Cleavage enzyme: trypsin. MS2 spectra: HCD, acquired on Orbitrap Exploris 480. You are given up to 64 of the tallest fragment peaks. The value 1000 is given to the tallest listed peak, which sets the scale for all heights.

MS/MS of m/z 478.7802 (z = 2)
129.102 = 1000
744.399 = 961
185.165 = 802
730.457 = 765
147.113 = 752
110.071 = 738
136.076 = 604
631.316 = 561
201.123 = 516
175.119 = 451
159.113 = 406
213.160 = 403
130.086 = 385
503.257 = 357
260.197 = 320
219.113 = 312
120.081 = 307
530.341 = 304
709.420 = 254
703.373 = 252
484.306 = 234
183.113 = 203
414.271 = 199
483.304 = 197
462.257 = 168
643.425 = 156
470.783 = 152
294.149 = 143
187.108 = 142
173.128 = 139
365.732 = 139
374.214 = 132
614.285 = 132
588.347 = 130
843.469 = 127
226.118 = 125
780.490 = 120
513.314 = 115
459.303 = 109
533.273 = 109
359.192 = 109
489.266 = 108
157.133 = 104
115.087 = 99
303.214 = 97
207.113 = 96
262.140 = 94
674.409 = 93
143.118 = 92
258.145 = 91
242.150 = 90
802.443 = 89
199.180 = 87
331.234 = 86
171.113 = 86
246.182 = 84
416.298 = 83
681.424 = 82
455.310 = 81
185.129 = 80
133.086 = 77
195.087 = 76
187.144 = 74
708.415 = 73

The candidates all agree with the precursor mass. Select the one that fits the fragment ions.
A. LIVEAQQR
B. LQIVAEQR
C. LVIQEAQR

C fits best.

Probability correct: 99%
Identified fragments: 175.119 (y1), 185.165 (a2), 213.160 (b2), 374.214 (y3), 503.257 (y4), 614.285 (y5-NH3), 631.316 (y5), 744.399 (y6), 843.469 (y7)